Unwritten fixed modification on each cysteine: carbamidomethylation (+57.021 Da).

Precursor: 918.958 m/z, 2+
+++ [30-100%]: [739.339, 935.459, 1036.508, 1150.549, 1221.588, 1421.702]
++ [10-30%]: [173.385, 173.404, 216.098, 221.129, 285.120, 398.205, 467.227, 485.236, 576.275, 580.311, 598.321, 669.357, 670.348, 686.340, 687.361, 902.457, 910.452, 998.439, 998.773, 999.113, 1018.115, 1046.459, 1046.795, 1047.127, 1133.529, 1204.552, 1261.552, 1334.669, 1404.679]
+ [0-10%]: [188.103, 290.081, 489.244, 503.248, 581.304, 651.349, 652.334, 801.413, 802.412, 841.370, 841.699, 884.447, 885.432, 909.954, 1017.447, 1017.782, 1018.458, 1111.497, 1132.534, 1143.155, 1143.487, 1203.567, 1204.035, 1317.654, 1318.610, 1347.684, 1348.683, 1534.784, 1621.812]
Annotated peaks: 489.244 [y4], 576.275 [y5], 739.339 [y6], 935.459 [y8], 1036.508 [y9], 1150.549 [y10], 1221.588 [y11], 1334.669 [y12], 1421.702 [y13], 1534.784 [y14], 1621.812 [y15], 216.098 [b2], 503.248 [b5], 687.361 [b7], 801.413 [b8], 902.457 [b9], 1348.683 [b13], 1132.534 [y10-18], 1133.529 [y10-17], 1203.567 [y11-18], 1204.552 [y11-17], 1317.654 [y12-17], 1404.679 [y13-17], 802.412 [y15-18^2], 285.120 [b3-18], 398.205 [b4-18], 485.236 [b5-18], 598.321 [b6-18], 669.357 [b7-18], 670.348 [b7-17], 884.447 [b9-18], 885.432 [b9-17], 188.103 [a2], 909.954 [prec-18^2], 910.452 [prec-17^2]
Top candidate: NTSLSLANTPVYSNNNK
Confidence in the match: almost certain, 99%
PTMs: none; Matched intensity: 71%; Precursor neutral mass: 1835.901 Da; Residues whose order the peaks leave open: N1-T2, P10-V11, N14-K17

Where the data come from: The biological source of the sample is Ferrimicrobium acidiphilum DSM 19497. Enzymatic digestion was performed using trypsin. Peptides were fragmented with HCD and the spectra were recorded on Orbitrap Fusion.